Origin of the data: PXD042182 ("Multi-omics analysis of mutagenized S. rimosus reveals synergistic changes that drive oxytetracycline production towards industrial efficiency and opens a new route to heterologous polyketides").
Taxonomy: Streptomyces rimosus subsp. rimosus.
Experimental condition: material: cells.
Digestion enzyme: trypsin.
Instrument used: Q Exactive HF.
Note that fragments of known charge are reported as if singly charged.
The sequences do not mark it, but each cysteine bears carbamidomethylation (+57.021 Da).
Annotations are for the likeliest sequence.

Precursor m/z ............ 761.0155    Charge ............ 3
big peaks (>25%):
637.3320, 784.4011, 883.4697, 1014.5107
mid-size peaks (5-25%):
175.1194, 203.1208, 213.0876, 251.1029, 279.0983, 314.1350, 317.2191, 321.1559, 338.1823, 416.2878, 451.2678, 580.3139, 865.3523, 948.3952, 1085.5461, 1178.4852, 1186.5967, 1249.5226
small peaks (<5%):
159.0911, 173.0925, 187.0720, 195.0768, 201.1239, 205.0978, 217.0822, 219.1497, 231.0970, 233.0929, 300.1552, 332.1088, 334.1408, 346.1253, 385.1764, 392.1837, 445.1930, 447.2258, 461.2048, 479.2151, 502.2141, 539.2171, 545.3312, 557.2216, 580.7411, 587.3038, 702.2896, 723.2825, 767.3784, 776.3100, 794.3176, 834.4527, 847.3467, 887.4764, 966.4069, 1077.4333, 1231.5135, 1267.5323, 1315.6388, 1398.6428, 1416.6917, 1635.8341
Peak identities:
  175.1194 y1 +R
  338.1823 y2 +Y
  451.2678 y3 +L
  580.3139 y4 +E
  637.3320 y5 +G
  784.4011 y6 +F
  883.4697 y7 +V
  1014.5107 y8 +M
  1085.5461 y9 +A
  1186.5967 y10 +T
  1315.6388 y11 +E
  1416.6917 y12 +T
  279.0983 b2 +YD
  392.1837 b3 +L
  479.2151 b4 +S
  723.2825 b6 +ED
  794.3176 b7 +A
  865.3523 b8 +A
  966.4069 b9 +T
  1267.5323 b12 +ETA
  321.1559 y2-NH3
  767.3784 y6-NH3
  461.2048 b4-H2O
  776.3100 b7-H2O
  847.3467 b8-H2O
  948.3952 b9-H2O
  1077.4333 b10-H2O
  1178.4852 b11-H2O
  1249.5226 b12-H2O
  251.1029 a2
  173.0925 int(AT)
  187.0720 int(DA)
  201.1239 int(LS)
  205.0978 int(FG)
  213.0876 int(TE-H2O)
  217.0822 int(SE)
  231.0970 int(TE)
  300.1552 int(GEL)
  332.1088 int(SED)
  334.1408 int(FGE)
  445.1930 int(DLSE)
  447.2258 int(FGEL)
ID: YDLSEDAATETAMVFGELYR
Probability: 99%
Chemical formula: C100H149N23O36S; Precursor mass error: -0.4 ppm; Matched intensity: 86%; Backbone bonds with an ion: 17 of 19; Protein match: General stress protein 16U (yceD5, A0ABY3Z090); Position in protein: 143-162; Taxon: Streptomyces rimosus; Order not fixed by the main ion series: Y1-D2, E5-D6